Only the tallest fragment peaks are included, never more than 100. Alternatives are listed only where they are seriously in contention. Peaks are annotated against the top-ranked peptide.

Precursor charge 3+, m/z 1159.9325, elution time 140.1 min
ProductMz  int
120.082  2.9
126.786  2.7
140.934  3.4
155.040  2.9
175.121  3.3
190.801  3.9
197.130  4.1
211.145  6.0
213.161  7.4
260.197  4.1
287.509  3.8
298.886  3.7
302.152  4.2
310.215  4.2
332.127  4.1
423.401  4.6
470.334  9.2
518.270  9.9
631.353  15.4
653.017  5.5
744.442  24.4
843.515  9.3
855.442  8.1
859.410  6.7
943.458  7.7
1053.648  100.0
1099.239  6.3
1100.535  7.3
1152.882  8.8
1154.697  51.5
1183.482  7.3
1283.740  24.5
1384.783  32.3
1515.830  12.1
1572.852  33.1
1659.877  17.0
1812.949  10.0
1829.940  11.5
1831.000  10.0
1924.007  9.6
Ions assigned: {"120.08": "imm. F", "175.12": "y1", "211.15": "int PL", "213.16": "int LV", "302.15": "b3-H2O", "310.22": "int PLV", "332.13": "int MEA", "518.27": "y4", "631.35": "y5", "744.44": "y6", "843.52": "y7", "855.44": "b10-H2O", "1053.65": "y9", "1154.70": "y10", "1283.74": "y11", "1384.78": "y12", "1515.83": "y13", "1572.85": "y14", "1659.88": "y15", "1812.95": "y17-NH3"}
Putative peptide: AFTASAGPGLSLMMEAIGLSGMTETPLVIINTQR [0.90]
Modifications: none
Theoretical neutral mass: 3476.7717 Da
Bond coverage: 12 of 33

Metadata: Sample from Staphylococcus aureus. Peptides were produced with trypsin as the protease. Recorded on Orbitrap Fusion Lumos.